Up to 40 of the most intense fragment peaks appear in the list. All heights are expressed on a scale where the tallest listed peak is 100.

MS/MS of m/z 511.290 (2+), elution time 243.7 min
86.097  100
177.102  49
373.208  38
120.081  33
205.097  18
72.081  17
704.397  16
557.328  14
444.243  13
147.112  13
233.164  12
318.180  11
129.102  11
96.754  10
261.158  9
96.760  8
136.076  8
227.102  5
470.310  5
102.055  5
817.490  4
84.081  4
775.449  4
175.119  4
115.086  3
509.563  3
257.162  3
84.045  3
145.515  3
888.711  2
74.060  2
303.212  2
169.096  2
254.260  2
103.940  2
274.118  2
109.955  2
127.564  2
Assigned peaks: 147.112 y1 +K; 373.208 y3 +PE; 444.243 y4 +A; 557.328 y5 +L; 704.397 y6 +F; 205.097 b2 +GF; 318.180 b3 +L; 129.102 y1-H2O; 177.102 a2; 169.096 int. AP; 227.102 int. PE; 233.164 int. FL-CO; 261.158 int. FL; 84.045 imm(E-H2O); 84.081 imm(K-NH3); 86.097 imm(L/I); 102.055 imm(E); 120.081 imm(F)
Top hit: GFLFLAPEK
Certainty: 0.99
Elemental formula: C51H76N10O12 | Theoretical neutral mass: 1020.5644 Da | Bonds covered: 6 of 8 | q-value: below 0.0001 | From protein: FAD-dependent oxidoreductase domain-containing protein 1 (TRIADDRAFT_50587, B3S2T5) | Protein positions: 119-127 | Observed mass: 1020.565 Da

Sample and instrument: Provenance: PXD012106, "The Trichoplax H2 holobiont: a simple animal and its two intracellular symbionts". Sample from Trichoplax sp. H2. Experimental condition: material: whole animals. Cleaved with trypsin. The fragmentation method was HCD, and the measurements were made on Q Exactive.